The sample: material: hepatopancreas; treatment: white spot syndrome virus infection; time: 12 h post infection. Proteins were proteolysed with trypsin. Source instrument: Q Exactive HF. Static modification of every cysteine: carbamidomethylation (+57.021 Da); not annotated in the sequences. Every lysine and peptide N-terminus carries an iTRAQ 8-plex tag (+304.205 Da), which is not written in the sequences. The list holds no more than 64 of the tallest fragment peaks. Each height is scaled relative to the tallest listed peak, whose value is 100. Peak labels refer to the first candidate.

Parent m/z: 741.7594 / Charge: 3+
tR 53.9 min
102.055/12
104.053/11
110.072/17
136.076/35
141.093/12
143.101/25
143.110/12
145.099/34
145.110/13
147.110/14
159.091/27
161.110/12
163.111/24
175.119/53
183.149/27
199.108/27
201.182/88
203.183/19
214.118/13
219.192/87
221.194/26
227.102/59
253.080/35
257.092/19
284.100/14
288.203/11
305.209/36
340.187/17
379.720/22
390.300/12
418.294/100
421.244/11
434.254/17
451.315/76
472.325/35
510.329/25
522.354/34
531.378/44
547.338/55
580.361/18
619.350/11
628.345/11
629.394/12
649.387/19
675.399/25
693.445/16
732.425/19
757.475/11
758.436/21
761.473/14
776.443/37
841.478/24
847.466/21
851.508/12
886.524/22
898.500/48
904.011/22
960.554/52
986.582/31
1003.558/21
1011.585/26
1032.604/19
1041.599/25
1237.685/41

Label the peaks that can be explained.
- 102.055: immonium E
- 175.119: y1
- 288.203: y2
- 340.187: int(IPE)
- 390.300: a1
- 418.294: b1
- 421.244: y7++
- 547.338: b2
- 619.350: y11++
- 629.394: y5
- 675.399: b3
- 758.436: b4-H2O
- 776.443: b4
- 841.478: y7
- 898.500: y8
- 986.582: b6
- 1011.585: y9
- 1237.685: y11

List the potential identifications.
LEQTPIPEIGPDEVLLR [0.99]

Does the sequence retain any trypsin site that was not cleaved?
None were missed.

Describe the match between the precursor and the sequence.
Theoretical m/z 741.7561; mass error +4.4 ppm.

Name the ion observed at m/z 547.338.
Assignment for m/z 547.338: b2, i.e. the first 2 residues (LE), charge 1+.

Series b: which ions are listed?
b1, b2, b3, b4 and b6.